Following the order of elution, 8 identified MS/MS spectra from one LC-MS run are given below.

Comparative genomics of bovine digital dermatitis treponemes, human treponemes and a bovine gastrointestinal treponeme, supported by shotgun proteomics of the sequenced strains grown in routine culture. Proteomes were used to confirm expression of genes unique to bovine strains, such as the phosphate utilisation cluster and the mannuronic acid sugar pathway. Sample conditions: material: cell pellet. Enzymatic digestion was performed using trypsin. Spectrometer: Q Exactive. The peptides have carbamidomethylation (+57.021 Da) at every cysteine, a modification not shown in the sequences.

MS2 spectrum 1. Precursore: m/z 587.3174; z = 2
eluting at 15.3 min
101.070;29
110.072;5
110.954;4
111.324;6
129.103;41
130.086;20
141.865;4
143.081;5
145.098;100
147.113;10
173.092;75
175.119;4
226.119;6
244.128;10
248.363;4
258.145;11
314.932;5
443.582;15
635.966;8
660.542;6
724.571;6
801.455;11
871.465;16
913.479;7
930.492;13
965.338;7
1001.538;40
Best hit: TAAELRQEQK, probability 0.90
Order not fixed by the main ion series: T1-A2, L5-Q9
Assigned peaks: 145.098 a(2), 173.092 b(2), 129.103 y(1)-H2O, 1001.538 y(8), 101.070 imm. Q, 130.086 y(1)-NH3, 930.492 y(7), 801.455 y(6), 258.145 y(2)-NH3, 147.113 y(1), 244.128 b(3), 913.479 y(7)-NH3, 226.119 b(3)-H2O, 143.081 AA internal

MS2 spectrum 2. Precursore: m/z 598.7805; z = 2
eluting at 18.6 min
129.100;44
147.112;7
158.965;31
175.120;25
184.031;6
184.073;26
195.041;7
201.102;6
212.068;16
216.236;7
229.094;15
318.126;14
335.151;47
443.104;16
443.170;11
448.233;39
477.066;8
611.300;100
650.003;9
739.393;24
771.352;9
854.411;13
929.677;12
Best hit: NNNDKYICR, probability 0.99
Order not fixed by the main ion series: none
Assigned peaks: 611.300 y(4), 335.151 y(2), 448.233 y(3), 175.120 y(1), 739.393 y(5), 212.068 b(2)-NH3, 229.094 b(2), 318.126 y(2)-NH3, 854.411 y(6), 201.102 a(2)

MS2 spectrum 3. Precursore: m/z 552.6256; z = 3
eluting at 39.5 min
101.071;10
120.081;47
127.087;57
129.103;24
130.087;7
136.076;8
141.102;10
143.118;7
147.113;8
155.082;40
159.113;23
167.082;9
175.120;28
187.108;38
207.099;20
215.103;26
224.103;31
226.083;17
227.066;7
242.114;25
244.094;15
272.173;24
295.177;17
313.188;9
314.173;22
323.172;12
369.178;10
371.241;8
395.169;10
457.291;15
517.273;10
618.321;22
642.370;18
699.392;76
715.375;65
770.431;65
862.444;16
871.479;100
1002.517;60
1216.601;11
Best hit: GPSVVDVMTAGGQGKPR, probability 0.99
Order not fixed by the main ion series: G1-P2, D6-V7, G12-Q13, G14-K15
Assigned peaks: 871.479 y(9), 699.392 y(7), 770.431 y(8), 1002.517 y(10), 127.087 a(2), 155.082 b(2), 187.108 SV internal, 224.103 b(3)-H2O, 175.120 y(1), 215.103 VD internal, 242.114 b(3), 272.173 y(2), 159.113 SV-CO internal, 314.173 VVD internal, 642.370 y(6), 457.291 y(4), 323.172 b(4)-H2O, 1216.601 y(12), 101.071 imm. Q
Likely interfering peptide: QDFPTINDR, 2+, precursor 553.27. Ions: 244.094 b(2), 517.273 y(4), 618.321 y(5), 715.375 y(6), 862.444 y(7)

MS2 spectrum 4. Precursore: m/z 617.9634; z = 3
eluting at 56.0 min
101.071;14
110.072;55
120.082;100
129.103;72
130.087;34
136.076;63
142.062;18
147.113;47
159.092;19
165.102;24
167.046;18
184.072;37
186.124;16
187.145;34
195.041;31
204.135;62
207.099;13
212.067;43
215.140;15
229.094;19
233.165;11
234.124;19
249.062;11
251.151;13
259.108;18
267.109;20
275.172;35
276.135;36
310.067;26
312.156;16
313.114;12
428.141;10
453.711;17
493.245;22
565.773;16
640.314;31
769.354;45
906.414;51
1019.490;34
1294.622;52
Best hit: NNDTIFQLHEFSMAGK, probability 0.99
Order not fixed by the main ion series: D3-I5, F6-Q7, S12-M13
Assigned peaks: 120.082 imm. F, 129.103 y(1)-H2O, 204.135 y(2), 110.072 imm. H, 1294.622 y(11), 906.414 y(8), 147.113 y(1), 769.354 y(7), 212.067 b(2)-NH3, 276.135 FQ internal, 275.172 y(3), 1019.490 y(9), 130.087 y(1)-NH3, 187.145 TI-CO internal, 640.314 y(6), 493.245 y(5), 267.109 HE internal, 229.094 b(2), 453.711 y(8)++, 565.773 y(10)-NH3++, 186.124 y(2)-H2O, 215.140 TI internal, 101.071 imm. Q, 251.151 LH internal, 428.141 b(4)-NH3

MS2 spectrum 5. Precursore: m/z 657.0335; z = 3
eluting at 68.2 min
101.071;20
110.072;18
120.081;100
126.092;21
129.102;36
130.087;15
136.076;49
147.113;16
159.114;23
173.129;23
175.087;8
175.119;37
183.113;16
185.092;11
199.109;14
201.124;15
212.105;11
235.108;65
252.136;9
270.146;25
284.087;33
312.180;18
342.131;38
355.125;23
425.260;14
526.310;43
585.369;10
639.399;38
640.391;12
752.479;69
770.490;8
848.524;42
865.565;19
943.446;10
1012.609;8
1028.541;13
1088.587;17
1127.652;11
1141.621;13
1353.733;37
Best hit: LSSVQTPEDFILLTIHR, probability 0.99
Order not fixed by the main ion series: L1-S2, S3-T6, P7-E8, D9-F10
Assigned peaks: 120.081 imm. F, 752.479 y(6), 526.310 y(4), 848.524 y(7)-NH3, 342.131 PED internal, 639.399 y(5), 175.119 y(1), 1353.733 y(11), 270.146 b(3)-H2O, 173.129 a(2), 101.071 imm. Q, 865.565 y(7), 110.072 imm. H, 312.180 y(2), 183.113 b(2)-H2O, 201.124 b(2), 199.109 TP internal, 425.260 y(3), 1127.652 y(9)

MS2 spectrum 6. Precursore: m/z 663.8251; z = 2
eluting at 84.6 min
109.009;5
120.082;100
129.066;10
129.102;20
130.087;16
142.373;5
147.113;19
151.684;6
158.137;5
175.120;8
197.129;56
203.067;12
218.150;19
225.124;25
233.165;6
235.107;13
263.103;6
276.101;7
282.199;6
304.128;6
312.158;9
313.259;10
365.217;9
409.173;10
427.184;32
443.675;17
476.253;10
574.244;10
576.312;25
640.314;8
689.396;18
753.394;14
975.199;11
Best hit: [Gln->pyro-Glu]-QISDFLM[Oxidation]QFAK, probability 0.99
Order not fixed by the main ion series: Q1-I2, M7-Q8
Assigned peaks: 120.082 imm. F, 197.129 a(2), 427.184 b(4), 576.312 y(5)-CH4SO, 225.124 b(2), 129.102 y(1)-H2O, 218.150 y(2), 147.113 y(1), 689.396 y(6)-CH4SO, 130.087 y(1)-NH3, 753.394 y(6), 235.107 DF-CO internal, 203.067 SD internal, 409.173 b(4)-H2O, 574.244 b(5), 476.253 y(4)-NH3, 312.158 b(3), 365.217 y(3), 640.314 y(5), 276.101 M[Oxidation]Q internal, 263.103 DF internal

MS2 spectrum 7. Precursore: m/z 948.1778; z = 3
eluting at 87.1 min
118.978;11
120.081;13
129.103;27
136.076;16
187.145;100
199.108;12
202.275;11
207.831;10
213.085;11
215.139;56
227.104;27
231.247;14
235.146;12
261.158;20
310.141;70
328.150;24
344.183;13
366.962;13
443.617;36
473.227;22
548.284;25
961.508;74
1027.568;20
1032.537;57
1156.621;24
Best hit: TIEELAKEIEITPETLAATLQTWNK, probability 0.90
Order not fixed by the main ion series: T1-I2, L5-I9, I11-L16, A18-Q21, T22-W23, N24-K25
Assigned peaks: 187.145 a(2), 961.508 y(8), 310.141 TPE-H2O internal, 1032.537 y(9), 215.139 b(2), 129.103 y(1)-H2O, 227.104 PE internal, 548.284 y(4), 1156.621 b(10), 328.150 TPE internal, 473.227 b(4), 1027.568 b(9), 261.158 y(2), 344.183 b(3), 199.108 TP internal

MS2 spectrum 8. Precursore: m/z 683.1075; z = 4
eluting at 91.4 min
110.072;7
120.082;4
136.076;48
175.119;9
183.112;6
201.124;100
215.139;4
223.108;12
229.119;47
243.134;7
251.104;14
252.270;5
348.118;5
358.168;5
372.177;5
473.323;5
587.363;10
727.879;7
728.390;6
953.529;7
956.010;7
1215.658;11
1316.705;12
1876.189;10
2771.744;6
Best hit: DLLDSYIEEVVHTVSEAEINGIKR, probability 0.90
Order not fixed by the main ion series: D1-L2, L3-H12, V14-I19, G21-K23
Assigned peaks: 201.124 a(2), 136.076 imm. Y, 229.119 b(2), 251.104 SY internal, 223.108 SY-CO internal, 1316.705 y(12), 1215.658 y(11), 587.363 y(5), 175.119 y(1), 110.072 imm. H, 243.134 IE internal, 473.323 y(4), 372.177 IEE internal, 215.139 IE-CO internal